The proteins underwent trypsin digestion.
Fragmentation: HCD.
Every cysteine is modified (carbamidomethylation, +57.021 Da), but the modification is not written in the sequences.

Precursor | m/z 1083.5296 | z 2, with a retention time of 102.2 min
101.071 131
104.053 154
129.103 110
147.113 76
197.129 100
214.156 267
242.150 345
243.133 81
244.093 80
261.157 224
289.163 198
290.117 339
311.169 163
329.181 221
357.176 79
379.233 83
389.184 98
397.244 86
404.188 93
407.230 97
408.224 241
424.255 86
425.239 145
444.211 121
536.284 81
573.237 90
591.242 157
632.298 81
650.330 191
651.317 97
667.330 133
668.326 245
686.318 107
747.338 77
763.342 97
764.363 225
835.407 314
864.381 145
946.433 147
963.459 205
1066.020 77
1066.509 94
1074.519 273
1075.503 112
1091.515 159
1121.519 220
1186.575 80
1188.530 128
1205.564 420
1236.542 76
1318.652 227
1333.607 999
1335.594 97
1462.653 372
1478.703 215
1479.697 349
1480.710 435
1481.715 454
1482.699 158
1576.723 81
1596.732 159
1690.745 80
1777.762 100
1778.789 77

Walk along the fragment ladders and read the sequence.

Given a precursor m/z of 1083.5296 and a charge of 2+, the neutral mass equals 2165.045 Da.

In the y series, reading runs from the C-terminus and begins at water plus a proton (19.018):
y1 147.113: +128.095 = K
y2 261.157: +114.044 = N
y3 408.224: +147.067 = F
y4 536.284: +128.060 = Q
y5 650.330: +114.046 = N
y6 764.363: +114.033 = N
y7 835.407: +71.044 = A
y8 963.459: +128.052 = Q
y9 1091.515: +128.056 = Q
y10 1205.564: +114.049 = N
y11 1318.652: +113.088 = L/I
y12 1481.715: +163.063 = Y
y13 1596.732: +115.017 = D
From the last y ion to the whole peptide (MH+): 569.32 = a gap that this step does not resolve

Reading from the N-terminal end, the b series starts at a proton (1.007):
b2 242.150: +241.143 = possibly L/I + Q
b3 329.181: +87.031 = S

Given the precursor mass, the b ion at 329.181 and the y ion at 1596.732 break bonds that are 241.15 apart: possibly L/I + Q

Partial sequence: <gap 241.143>S<gap 241.15>DYLNQQANNQFNK. Mass does not tell L from I, so L stands for either.

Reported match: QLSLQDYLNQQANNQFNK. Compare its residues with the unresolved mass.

Gap 241.143 -> QL (241.143)
Gap 241.15 -> LQ (241.143)
The peptide's calculated mass is 2165.050 Da.

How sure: firm
Interpreted peaks:
101.071  a1
129.103  y1-H2O
147.113  y1
214.156  a2
242.150  b2
244.093  internal-QD
261.157  y2
311.169  b3-H2O
329.181  b3
357.176  internal-LQD
408.224  y3
424.255  b4-H2O
425.239  b4-NH3
444.211  internal-SLQD
536.284  y4
650.330  y5
651.317  y11-NH3++
667.330  b6-H2O
668.326  b6-NH3
747.338  y6-NH3
764.363  y6
835.407  y7
946.433  y8-NH3
963.459  y8
1074.519  prec-H2O++
1091.515  y9
1186.575  b10-NH3
1188.530  y10-NH3
1205.564  y10
1318.652  y11
1481.715  y12
1596.732  y13